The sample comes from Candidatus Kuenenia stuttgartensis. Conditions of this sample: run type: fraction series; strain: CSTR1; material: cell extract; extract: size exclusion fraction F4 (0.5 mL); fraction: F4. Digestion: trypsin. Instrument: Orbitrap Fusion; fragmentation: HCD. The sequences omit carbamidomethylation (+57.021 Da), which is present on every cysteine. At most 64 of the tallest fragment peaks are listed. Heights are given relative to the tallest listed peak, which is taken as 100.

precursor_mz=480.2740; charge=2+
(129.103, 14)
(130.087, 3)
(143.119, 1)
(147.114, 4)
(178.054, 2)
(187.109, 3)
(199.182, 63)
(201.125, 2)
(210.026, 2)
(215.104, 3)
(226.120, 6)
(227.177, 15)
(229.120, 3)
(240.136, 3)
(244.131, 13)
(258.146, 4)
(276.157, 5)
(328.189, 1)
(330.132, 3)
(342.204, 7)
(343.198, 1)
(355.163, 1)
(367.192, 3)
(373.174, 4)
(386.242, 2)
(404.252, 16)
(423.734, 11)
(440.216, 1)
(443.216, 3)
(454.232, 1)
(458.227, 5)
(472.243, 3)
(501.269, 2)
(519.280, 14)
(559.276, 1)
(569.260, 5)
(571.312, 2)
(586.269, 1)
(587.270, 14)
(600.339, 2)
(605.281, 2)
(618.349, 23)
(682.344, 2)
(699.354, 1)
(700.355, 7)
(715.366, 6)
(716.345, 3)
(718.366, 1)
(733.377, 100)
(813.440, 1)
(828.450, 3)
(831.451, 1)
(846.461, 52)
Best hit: ILDVDKEK
Certainty: 99%
Runners-up: none found
Calculated mass: 958.5335 Da | Precursor mass error: -0.1 ppm | Share of listed intensity explained: 88% | Backbone bonds with an ion: 7 of 7 | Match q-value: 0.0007 | Measured neutral mass: 958.533 Da
Ion assignments: 129.103 y1-H2O, 130.087 y1-NH3, 147.114 y1, 187.109 internal DV-CO, 199.182 a2, 201.125 internal LD-CO, 215.104 internal DV, 227.177 b2, 229.120 internal LD, 244.131 internal DK, 258.146 y2-H2O, 276.157 y2, 328.189 internal LDV, 330.132 internal DVD, 342.204 b3, 343.198 internal VDK, 355.163 internal DKE-H2O, 367.192 y6++, 373.174 internal DKE, 386.242 y3-H2O, 404.252 y3, 423.734 y7++, 443.216 internal LDVD, 458.227 internal DVDK, 472.243 internal VDKE, 501.269 y4-H2O, 519.280 y4, 600.339 y5-H2O, 618.349 y5, 715.366 y6-H2O, 716.345 y6-NH3, 733.377 y6, 813.440 b7, 828.450 y7-H2O, 846.461 y7